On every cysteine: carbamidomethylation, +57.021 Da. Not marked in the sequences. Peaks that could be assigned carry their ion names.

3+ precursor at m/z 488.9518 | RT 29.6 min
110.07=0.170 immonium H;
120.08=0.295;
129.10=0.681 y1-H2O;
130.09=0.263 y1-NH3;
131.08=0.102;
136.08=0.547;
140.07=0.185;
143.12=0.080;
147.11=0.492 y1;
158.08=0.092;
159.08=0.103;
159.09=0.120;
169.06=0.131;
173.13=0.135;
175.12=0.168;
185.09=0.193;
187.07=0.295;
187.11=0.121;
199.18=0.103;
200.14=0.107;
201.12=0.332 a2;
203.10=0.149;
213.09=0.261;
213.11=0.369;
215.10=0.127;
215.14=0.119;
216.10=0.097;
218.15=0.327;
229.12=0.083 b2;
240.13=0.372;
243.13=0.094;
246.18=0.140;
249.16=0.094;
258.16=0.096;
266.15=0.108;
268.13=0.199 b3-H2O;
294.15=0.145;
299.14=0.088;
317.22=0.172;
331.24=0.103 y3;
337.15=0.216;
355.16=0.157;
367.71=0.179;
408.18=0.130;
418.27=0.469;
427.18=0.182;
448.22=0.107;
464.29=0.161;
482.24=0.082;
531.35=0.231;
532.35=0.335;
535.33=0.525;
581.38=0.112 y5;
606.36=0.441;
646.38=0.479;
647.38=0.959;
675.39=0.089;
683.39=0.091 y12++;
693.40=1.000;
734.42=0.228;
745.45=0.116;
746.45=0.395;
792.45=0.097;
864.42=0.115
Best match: VEGKEELVIHALK, probability 0.85
Modifications: none
Calculated mass: 1463.8348 Da
Precursor mass error: -0.8 ppm
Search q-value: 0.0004
Organism: Danio rerio
Neutral mass: 1463.834 Da
Likely also present: EGVSAAFAVK (2+), giving b2 187.07, y2 246.18, y3 317.22, y4 464.29, y5 535.33, y6 606.36, y7 693.40

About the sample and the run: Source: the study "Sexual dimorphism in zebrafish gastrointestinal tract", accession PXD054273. The sample was sourced from Danio rerio. Conditions of this sample: material: gastrointestinal tract. Cleaved with trypsin. Mass spectrometer Q Exactive HF, fragmentation HCD.